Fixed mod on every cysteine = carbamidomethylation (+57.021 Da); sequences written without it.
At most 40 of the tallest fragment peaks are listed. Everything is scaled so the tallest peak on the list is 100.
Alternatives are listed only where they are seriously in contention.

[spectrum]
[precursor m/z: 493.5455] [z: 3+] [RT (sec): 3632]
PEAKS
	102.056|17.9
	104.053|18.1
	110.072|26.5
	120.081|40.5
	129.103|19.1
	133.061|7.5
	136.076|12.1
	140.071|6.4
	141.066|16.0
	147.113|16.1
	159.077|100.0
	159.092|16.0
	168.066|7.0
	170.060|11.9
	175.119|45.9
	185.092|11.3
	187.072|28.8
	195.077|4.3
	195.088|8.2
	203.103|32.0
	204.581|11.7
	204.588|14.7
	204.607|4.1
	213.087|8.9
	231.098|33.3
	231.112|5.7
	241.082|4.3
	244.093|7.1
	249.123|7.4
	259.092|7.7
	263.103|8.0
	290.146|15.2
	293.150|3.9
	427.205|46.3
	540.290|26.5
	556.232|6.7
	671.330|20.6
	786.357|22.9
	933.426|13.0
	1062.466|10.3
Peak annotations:
m/z 159.077: a2
m/z 427.205: y3
m/z 175.119: y1
m/z 120.081: immonium F
m/z 231.098: internal-TE
m/z 203.103: internal-TE-CO
m/z 187.072: b2
m/z 540.290: y4
m/z 110.072: immonium H
m/z 786.357: y6
m/z 671.330: y5
m/z 104.053: immonium M
m/z 102.056: immonium E
m/z 290.146: y2
m/z 933.426: y7
m/z 1062.466: y8
m/z 213.087: internal-TE-H2O
m/z 263.103: internal-FD
m/z 259.092: internal-EE
m/z 241.082: internal-EE-H2O
Matches:
#1 DATEEFDMLHDR: firm
Mods: none; Calculated mass: 1477.6144 Da; Precursor mass error: +0.2 ppm; Intensity explained: 73%; Observed mass: 1477.615 Da

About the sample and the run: Digestion was done with trypsin. Data were collected on Q Exactive.